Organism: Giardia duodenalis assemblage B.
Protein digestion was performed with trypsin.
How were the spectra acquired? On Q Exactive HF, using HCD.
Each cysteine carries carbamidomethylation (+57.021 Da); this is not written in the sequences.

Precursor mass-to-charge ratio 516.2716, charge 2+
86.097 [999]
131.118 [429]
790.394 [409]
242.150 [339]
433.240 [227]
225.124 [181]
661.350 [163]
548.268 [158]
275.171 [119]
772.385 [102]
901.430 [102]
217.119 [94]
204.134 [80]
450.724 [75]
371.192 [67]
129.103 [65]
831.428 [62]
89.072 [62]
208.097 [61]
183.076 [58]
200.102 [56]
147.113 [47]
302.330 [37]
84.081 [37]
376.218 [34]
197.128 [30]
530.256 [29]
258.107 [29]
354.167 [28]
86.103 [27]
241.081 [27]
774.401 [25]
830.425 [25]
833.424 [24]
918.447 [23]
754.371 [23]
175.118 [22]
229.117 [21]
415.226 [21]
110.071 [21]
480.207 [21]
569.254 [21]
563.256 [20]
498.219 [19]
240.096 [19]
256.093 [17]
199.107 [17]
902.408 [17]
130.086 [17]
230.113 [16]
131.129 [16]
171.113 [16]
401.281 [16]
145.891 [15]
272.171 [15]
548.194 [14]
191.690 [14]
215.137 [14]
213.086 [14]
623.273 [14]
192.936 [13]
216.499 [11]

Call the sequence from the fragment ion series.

Taking the precursor at m/z 516.2716 with its charge of 2+, we get a neutral mass of 1030.529 Da.

The y ladder begins at 19.018 (water plus a proton) and is read from the C-terminus:
y1 147.113: +128.095 = K
y2 204.134: +57.021 = G
y3 275.171: +71.037 = A
y4 376.218: +101.047 = T
y5 433.240: +57.022 = G
y6 548.268: +115.028 = D
y7 661.350: +113.082 = L/I
y8 790.394: +129.044 = E
y9 918.447: +128.053 = Q
From the last y ion up to MH+: 113.09 = L/I

b ladder as read from the N-terminus, with a proton (1.007) as the base:
b2 242.150: +241.143 = a gap consistent with L/I + Q
b3 371.192: +129.042 = E

Spectrum assigned to LQELDGTAGK (calc. 1030.529 Da). Caveat: nothing in these steps tells L from I.

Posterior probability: 99%
Peaks accounted for: y1 +K at 147.113 | y2 +G at 204.134 | y3 +A at 275.171 | y4 +T at 376.218 | y5 +G at 433.240 | y6 +D at 548.268 | y7 +L at 661.350 | y8 +E at 790.394 | y9 +Q at 918.447 | b2 +LQ at 242.150 | b3 +E at 371.192 | y1-H2O at 129.103 | y1-NH3 at 130.086 | y5-H2O at 415.226 | y6-H2O at 530.256 | y8-H2O at 772.385 | y9-NH3 at 901.430 | y9-H2O 2+ at 450.724 | b2-NH3 at 225.124 | b3-NH3 at 354.167 | int. LD at 229.117 | int. GTA at 230.113 | int. QE-H2O at 240.096 | int. QE at 258.107 | K-NH3 immonium at 84.081 | L/I immonium at 86.097